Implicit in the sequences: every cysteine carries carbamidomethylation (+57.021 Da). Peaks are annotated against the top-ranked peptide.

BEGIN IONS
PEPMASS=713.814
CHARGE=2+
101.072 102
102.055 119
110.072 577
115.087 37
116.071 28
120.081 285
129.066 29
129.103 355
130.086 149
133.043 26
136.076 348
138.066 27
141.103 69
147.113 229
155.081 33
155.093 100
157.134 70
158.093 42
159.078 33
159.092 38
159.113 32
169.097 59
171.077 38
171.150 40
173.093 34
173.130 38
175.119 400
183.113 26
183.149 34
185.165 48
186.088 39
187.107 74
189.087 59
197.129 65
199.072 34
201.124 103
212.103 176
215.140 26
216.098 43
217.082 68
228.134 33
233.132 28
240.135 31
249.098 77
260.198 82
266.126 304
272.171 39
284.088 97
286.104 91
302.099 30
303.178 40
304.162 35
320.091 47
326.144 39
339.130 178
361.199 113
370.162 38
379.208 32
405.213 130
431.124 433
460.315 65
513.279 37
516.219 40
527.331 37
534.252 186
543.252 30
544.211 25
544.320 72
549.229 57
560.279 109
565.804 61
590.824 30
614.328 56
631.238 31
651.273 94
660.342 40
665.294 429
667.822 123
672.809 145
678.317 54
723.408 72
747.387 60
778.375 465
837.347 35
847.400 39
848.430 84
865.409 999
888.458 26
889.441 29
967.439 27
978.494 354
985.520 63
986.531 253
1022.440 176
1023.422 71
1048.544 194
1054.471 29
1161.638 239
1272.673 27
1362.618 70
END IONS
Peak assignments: 175.12 y1+ +R, 304.16 y2+ +E, 405.21 y3+ +T, 534.25 y4+ +E, 665.29 y5+ +M, 778.38 y6+ +L, 865.41 y7+ +S, 978.49 y8+ +L, 302.10 b3+ +EGD, 158.09 y1-NH3+, 847.40 y7-H2O+, 284.09 b3-H2O+, 431.12 b4-H2O+, 544.21 b5-H2O+, 631.24 b6-H2O+, 102.06 a1+, 159.08 a2+, 320.09 int(GDM[+15.9949])
Assignment: EGDM[+15.9949]LSLMETER (confidence 99%)
Mods: oxidation on M4 | Chemical formula: C56H95N15O24S2 | Monoisotopic mass: 1425.6116 Da | Intensity explained: 35% | Backbone bonds with an ion: 9 of 11 | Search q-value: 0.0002 | Source protein: 40S ribosomal protein S33, putative (Tb07.8P12.320, Q57U30) | Order not shown by the fragments: E1-D3

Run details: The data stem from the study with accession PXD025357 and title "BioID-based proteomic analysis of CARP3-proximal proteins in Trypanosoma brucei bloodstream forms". Source species: Trypanosoma brucei. Sample conditions: material: cells; time: bloodstream form. Enzyme: trypsin. Acquisition instrument: Q Exactive. These are deconvoluted peaks, so an ion of higher charge, the precursor included, can appear at its 1+ m/z.